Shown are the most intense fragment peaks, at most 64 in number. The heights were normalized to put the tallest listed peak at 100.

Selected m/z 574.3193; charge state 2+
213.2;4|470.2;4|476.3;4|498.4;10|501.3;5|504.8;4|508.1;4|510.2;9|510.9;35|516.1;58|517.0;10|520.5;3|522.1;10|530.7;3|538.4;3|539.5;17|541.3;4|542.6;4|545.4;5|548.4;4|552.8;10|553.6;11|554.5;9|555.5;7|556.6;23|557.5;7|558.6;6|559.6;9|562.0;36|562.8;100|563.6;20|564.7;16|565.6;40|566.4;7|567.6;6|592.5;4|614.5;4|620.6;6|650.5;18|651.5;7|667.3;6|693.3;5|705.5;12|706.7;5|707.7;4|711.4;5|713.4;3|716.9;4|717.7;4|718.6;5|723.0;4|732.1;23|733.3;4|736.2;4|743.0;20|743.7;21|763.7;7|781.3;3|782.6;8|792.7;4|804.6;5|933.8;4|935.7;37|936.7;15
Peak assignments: 476.3 [y4], 650.5 [y6], 763.7 [y7], 935.7 [y9], 213.2 [b2], 498.4 [b5], 545.4 [y5-H2O], 565.6 [parent-H2O^2], 651.5 [y6 13C], 936.7 [y9 13C]
Possible sequences: {"LVGDISSSTLR": 0.90}
PTMs: none
Elemental formula: C48H86N14O18
Theoretical neutral mass: 1146.6245 Da
Matched intensity: 19%
Backbone bonds with an ion: 4 of 10
Protein's organism: Selaginella moellendorffii
Measured neutral mass: 1146.624 Da

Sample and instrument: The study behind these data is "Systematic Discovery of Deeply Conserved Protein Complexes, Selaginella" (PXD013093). Origin (species): Selaginella moellendorffii. Conditions of this sample: run type: fraction series; material: green tissue; extract: native protein extract, size exclusion chromatography; fraction: SEC fraction 04. The enzyme used for digestion was trypsin. Note that the instrument was Orbitrap Fusion Lumos. Fragment m/z values are accurate only to about 0.5.